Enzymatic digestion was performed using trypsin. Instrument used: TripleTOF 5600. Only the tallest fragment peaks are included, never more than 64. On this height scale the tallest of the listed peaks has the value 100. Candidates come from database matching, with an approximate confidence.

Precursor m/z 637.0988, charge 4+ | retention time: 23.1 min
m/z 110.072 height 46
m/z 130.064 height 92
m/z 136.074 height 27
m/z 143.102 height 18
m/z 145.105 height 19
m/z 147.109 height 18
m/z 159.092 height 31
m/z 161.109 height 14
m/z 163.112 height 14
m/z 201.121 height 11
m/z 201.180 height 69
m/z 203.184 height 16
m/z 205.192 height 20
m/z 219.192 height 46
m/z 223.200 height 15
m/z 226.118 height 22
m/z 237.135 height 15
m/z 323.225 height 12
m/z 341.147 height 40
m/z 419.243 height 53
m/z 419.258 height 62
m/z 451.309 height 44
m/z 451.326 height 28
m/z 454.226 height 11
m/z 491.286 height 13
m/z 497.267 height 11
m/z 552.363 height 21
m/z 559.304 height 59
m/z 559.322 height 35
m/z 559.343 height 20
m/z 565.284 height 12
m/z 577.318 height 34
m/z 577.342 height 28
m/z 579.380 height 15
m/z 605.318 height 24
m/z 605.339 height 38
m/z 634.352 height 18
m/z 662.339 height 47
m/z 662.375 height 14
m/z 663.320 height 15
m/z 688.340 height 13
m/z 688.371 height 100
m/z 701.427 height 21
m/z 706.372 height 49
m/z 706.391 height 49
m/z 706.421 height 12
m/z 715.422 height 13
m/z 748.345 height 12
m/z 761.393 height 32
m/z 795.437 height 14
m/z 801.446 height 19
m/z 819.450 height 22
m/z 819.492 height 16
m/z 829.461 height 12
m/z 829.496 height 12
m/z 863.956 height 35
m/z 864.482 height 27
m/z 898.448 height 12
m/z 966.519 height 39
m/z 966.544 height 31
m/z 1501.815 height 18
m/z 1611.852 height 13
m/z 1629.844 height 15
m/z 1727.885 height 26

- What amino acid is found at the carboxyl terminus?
  Lysine, i.e. K.

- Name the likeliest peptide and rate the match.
  [+304.2054]-NWTIPQDLAHVHNYTK[+304.2054] - 0.99

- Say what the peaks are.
  y1 (451.326), y2 (552.363), y3 (715.422), y4 (829.461), y5 (966.519), y10 (1501.815), y11 (1629.844), y12^2 (863.956), b1 (419.258), b2 (605.339), b3 (706.391), b4 (819.450), y11-H2O (1611.852), b3-H2O (688.371), b4-H2O (801.446), a2 (577.342), internal-PQD (341.147), internal-IPQD (454.226), immonium H (110.072), immonium Y (136.074), immonium W (159.092)

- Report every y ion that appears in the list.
  y1, y2, y3, y4, y5, y10, y11 and y12.

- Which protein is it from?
  Glutathione S-transferase (Ahy_B09g099553, A0A444XU46), residues 169 to 184 (shared; other genes: 1).

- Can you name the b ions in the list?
  b1, b2, b3 and b4.